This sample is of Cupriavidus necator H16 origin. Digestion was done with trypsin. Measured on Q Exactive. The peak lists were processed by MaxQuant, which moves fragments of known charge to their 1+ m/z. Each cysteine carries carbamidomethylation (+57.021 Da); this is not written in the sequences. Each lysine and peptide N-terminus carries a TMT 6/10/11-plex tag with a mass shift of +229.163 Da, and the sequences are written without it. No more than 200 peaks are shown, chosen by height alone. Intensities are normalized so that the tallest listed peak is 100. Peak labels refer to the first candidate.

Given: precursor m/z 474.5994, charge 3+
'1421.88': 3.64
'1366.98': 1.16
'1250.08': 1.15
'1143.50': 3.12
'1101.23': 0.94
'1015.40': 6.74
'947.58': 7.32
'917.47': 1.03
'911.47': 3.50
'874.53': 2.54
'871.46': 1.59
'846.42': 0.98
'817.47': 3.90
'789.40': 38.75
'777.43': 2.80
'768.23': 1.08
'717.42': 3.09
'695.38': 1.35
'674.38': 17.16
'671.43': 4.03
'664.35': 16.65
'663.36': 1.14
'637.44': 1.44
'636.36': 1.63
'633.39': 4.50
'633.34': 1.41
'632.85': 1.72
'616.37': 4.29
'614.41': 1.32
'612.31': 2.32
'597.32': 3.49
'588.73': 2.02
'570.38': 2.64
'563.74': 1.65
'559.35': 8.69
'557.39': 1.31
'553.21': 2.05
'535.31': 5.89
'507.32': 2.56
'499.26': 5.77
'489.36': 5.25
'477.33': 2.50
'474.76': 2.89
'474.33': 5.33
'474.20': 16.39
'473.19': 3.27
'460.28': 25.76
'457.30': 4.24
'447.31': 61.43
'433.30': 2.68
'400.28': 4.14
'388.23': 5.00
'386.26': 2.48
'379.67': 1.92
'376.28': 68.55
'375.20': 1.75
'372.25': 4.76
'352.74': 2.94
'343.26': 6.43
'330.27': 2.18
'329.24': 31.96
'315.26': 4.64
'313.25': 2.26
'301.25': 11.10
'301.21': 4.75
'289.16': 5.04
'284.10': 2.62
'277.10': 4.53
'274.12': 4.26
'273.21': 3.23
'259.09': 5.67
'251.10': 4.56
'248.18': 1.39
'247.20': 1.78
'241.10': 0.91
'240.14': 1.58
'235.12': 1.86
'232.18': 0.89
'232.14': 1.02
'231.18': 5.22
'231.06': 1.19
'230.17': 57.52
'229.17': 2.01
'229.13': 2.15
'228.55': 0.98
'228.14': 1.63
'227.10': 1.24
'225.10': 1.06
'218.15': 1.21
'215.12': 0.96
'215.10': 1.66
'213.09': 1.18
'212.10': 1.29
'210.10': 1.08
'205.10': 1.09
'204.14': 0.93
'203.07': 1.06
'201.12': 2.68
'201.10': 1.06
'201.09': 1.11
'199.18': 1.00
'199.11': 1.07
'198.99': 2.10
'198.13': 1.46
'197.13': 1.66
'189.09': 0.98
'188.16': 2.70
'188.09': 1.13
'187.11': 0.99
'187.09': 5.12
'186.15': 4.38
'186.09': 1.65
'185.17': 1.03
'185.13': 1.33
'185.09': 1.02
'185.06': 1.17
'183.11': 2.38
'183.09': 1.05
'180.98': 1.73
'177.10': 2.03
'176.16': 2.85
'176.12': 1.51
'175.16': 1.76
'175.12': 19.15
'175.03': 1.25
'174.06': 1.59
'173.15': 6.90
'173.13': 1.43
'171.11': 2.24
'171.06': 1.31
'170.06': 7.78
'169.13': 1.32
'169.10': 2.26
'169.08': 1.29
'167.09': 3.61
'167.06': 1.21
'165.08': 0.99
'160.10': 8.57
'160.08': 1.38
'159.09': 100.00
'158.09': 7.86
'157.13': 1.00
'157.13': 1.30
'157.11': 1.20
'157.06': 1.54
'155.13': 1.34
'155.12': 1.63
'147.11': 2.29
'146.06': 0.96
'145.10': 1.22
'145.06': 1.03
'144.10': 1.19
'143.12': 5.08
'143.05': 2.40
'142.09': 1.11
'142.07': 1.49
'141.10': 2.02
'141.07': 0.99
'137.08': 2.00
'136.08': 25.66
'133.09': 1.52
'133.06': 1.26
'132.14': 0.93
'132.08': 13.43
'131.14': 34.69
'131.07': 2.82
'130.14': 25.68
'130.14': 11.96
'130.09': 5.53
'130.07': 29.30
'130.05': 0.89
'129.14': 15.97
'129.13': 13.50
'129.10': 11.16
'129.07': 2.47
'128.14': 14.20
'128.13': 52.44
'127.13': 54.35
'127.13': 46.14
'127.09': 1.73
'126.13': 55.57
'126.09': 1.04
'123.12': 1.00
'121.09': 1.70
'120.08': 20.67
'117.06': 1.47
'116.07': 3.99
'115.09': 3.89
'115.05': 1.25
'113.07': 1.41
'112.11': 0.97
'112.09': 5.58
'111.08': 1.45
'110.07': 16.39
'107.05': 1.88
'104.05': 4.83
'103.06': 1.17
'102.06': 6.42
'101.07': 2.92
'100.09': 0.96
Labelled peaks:
y1+ 376.28
y2+ 447.31
y3+ 633.39
b1+ 329.24
b2+ 460.28
b3+ 559.35
b4+ 674.38
b5+ 789.40
y3-NH3+ 616.37
y5-NH3+ 846.42
a1+ 301.25
int(VD-CO) 187.11
int(DD-CO) 203.07
int(VD) 215.10
int(DD) 231.06
immonium M 104.05
immonium W 159.09
whole tag 230.17
tag reporter 126.13
tag reporter 127.13
tag reporter 127.13
tag reporter 128.13
tag reporter 128.14
tag reporter 129.13
tag reporter 129.14
tag reporter 130.14
tag reporter 130.14
tag reporter 131.14
tag reporter isotope 132.14
immonium W isotope 160.10
whole tag isotope 231.18
whole tag 2nd isotope 232.18
Interpretation: VMVDDWAK - 0.99
PTMs: only the fixed ones; Molecular formula: C59[13C]8H106N12[15N]2O17S; Monoisotopic mass: 1420.7790 Da; Cleavages seen: 7 of 7; Source protein: C4-dicarboxylate ABC transporter substrate-binding protein (H16_A1508, Q0KBI1); Species: Cupriavidus necator; Measured neutral mass: 1420.776 Da